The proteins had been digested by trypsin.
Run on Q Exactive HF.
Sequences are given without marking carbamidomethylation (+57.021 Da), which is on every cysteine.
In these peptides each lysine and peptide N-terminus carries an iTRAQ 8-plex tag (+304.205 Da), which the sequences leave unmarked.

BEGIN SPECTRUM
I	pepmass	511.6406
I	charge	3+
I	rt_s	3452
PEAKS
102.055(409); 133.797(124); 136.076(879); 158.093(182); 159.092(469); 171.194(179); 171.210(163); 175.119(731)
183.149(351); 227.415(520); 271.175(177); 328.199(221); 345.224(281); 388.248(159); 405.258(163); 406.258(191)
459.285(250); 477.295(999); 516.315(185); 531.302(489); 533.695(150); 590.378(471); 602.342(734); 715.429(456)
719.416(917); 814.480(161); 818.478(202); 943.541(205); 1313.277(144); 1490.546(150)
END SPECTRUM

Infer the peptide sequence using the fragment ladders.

The precursor has m/z 511.6406 and charge 3+, which gives a neutral mass of 1531.900 Da.

Take water plus a proton (19.018) as the start and read the y series from the C-terminus:
y1 175.119: +156.101 = R
y3 345.224: +170.105 = a mass that would fit A + V, or G + L/I
y4 531.302: +186.078 = W
y5 602.342: +71.040 = A
y6 715.429: +113.087 = L/I
y7 814.480: +99.051 = V
y8 943.541: +129.061 = E
Subtracting the last y ion from MH+: 589.37 = a mass that would fit E + R, or V + W, after taking off the terminal +304.21

b series (read from the N-terminus; start 1.007, a proton):
b1 406.258: +405.251 = T with the terminal +304.21
b2 477.295: +71.037 = A
b3 590.378: +113.083 = L/I
b4 719.416: +129.038 = E
b5 818.478: +99.062 = V

From these steps alone: TALEVLAW<170.105>R. Any L could be I.

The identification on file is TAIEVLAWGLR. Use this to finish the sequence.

GL accounts for the 170.105 gap (calc. 170.106).
Peptide mass: 1531.903 Da (calculated).

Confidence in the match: 99%
Identified fragments:
y1 175.12
y3 345.22
y4 531.30
y5 602.34
y6 715.43
y7 814.48
y8 943.54
b1 406.26
b2 477.30
b3 590.38
b4 719.42
b5 818.48
y1-NH3 158.09
y2-NH3 271.18
y3-NH3 328.20
b2-H2O 459.29
immonium E 102.06
immonium W 159.09